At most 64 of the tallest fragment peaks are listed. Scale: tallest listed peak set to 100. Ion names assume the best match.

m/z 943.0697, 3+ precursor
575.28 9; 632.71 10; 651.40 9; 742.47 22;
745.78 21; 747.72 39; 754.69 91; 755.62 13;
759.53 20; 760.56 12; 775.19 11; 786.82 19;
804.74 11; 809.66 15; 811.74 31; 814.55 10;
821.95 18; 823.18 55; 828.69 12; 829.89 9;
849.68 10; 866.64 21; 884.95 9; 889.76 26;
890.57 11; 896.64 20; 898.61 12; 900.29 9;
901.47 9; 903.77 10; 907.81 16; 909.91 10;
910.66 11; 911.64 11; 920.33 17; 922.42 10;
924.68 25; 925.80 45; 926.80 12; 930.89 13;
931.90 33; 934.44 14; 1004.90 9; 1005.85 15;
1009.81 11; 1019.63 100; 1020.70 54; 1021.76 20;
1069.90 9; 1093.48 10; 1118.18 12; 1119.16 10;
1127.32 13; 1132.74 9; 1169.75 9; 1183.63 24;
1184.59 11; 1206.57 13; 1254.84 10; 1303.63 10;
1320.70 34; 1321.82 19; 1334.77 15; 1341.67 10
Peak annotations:
  575.28 b5
  651.40 y5
  754.69 y13^2
  809.66 y7
  811.74 y14^2
  823.18 b14^2
  896.64 y8
  925.80 y16^2
  1005.85 y17^2
  1093.48 b9
  1127.32 y19^2
  1183.63 y10
  1184.59 y10 iso1
  1206.57 b10
  1303.63 b11-NH3
  1320.70 b11
  1321.82 b11 iso1
Assignment: TC(+57.02)VDVNEC(+57.02)DLNPNIC(+71.04)LSGTC(+57.02)ENTK (90%)
Monoisotopic mass: 2826.1929 Da | Bonds covered: 10 of 23 | Protein's organism: Homo sapiens

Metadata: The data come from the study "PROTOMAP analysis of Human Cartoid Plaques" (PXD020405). Species: Homo sapiens. Experimental condition: material: carotid atherosclerotic plaque tissue; clinical group: carotid atherosclerosis; method: SDS-PAGE in-gel tryptic digest, label-free LC-MS/MS; fraction: gel band 2. The proteins had been digested by trypsin. How were the ions fragmented? By CID. Fragments were measured at unit resolution, so match them within 0.5 m/z.